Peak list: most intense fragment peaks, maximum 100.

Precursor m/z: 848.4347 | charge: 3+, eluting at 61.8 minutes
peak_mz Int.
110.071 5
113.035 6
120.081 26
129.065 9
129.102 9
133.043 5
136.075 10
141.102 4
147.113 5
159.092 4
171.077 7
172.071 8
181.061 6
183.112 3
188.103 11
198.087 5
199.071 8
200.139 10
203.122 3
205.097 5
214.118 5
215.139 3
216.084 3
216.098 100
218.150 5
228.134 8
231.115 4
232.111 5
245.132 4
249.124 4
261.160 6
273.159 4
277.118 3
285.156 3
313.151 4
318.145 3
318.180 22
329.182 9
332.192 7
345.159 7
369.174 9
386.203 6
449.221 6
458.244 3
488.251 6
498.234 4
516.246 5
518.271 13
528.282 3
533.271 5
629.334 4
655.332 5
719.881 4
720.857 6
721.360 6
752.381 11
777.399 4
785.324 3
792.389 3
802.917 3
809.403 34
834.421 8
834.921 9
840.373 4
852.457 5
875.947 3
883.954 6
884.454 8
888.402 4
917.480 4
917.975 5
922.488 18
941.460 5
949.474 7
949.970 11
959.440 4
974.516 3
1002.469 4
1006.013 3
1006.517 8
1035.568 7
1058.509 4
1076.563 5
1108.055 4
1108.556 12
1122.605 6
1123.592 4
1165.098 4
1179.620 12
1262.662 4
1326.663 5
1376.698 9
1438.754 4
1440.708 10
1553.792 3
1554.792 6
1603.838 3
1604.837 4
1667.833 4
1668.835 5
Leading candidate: TNIGFLMVNLNM(+15.99)GSILGPHWNAK (secure)
Modified residues: oxidation on M12 | Elemental formula: C114H179N31O31S2 | Theoretical neutral mass: 2542.2825 Da | Matched intensity: 74% | Cleavages seen: 21 of 22 | Source protein: Cupin type-1 domain-containing protein (LOC100813415, I1LHP6) | Residues: 270-292 | Protein's organism: Glycine max | Neutral mass: 2542.282 Da | Order taken from the database: T1-N2
What each peak is: immonium H = 110.07, immonium F = 120.08, y1-H2O = 129.10, y1 = 147.11, immonium W = 159.09, a2 = 188.10, b2-H2O = 198.09, b2-NH3 = 199.07, y2-H2O = 200.14, internal MV-CO = 203.12, internal GF = 205.10, internal VN = 214.12, b2 = 216.10, y2 = 218.15, internal NI = 228.13, internal MV = 231.12, internal LM = 245.13, internal FL = 261.16, internal NIG = 285.16, internal IGF = 318.18, b3 = 329.18, y3 = 332.19, internal MVN = 345.16, b4-NH3 = 369.17, b4 = 386.20, internal GFLM = 449.22, internal LMVN = 458.24, b5-NH3 = 516.25, y4 = 518.27, b5 = 533.27, b6-NH3 = 629.33, y5 = 655.33, y13++ = 720.86, y13++ iso1 = 721.36, y6 = 752.38, b7 = 777.40, y7 = 809.40, y15++ = 834.42, y15++ iso1 = 834.92, y16++ = 883.95, y16++ iso1 = 884.45, y17-CH4SO++ = 917.48, y17-CH4SO++ iso1 = 917.98, y8 = 922.49, y17++ = 949.47, y17++ iso1 = 949.97, y18++ = 1006.01, y9 = 1035.57, y20++ = 1108.06, y10 = 1122.61, y11 = 1179.62, y12-CH4SO = 1262.66, y12 = 1326.66, y13-CH4SO = 1376.70, y13 = 1440.71, y14 = 1553.79, y15-CH4SO = 1603.84, y15-CH4SO iso1 = 1604.84, y15 = 1667.83, y15 iso1 = 1668.84

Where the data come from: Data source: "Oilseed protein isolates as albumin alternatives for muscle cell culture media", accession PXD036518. Recorded for this sample: organism: Glycine max; material: soybean protein isolate; extract: alkaline extraction, acid precipitation, soluble at pH 7.2, ultrafiltration 3 kDa. Proteolysis was carried out with trypsin. Data were collected with HCD fragmentation on Orbitrap Exploris 480.